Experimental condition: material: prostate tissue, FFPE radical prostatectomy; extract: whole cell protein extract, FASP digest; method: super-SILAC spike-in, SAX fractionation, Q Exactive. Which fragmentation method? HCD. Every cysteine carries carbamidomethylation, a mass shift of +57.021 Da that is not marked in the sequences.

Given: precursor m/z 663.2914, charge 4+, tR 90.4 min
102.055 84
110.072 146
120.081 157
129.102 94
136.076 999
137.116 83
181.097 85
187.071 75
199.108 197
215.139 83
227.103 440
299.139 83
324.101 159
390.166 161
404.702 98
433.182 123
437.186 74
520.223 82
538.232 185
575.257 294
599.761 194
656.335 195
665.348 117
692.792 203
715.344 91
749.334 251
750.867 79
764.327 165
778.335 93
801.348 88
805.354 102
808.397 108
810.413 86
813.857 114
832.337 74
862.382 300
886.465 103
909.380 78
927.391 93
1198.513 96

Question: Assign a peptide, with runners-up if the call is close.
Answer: YCLTPEYPELGEPAHN(+0.98)HHAHNY
Match confidence: 0.95

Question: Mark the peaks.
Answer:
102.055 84 immonium E
110.072 146 immonium H
120.081 157 ?
129.102 94 ?
136.076 999 immonium Y
137.116 83 ?
181.097 85 int TP-18
187.071 75 int GE
199.108 197 int TP
215.139 83 int LT
227.103 440 int PE
299.139 83 ?
324.101 159 b2
390.166 161 int PEY
404.702 98 ?
433.182 123 y3
437.186 74 b3
520.223 82 b4-18
538.232 185 b4
575.257 294 y15^3+
599.761 194 y10^2+
656.335 195 ?
665.348 117 ?
692.792 203 y12^2+
715.344 91 ?
749.334 251 y13^2+
750.867 79 ?
764.327 165 b6
778.335 93 y6
801.348 88 ?
805.354 102 ?
808.397 108 ?
810.413 86 ?
813.857 114 y14^2+
832.337 74 ?
862.382 300 y15^2+
886.465 103 ?
909.380 78 b7-18
927.391 93 b7
1198.513 96 y10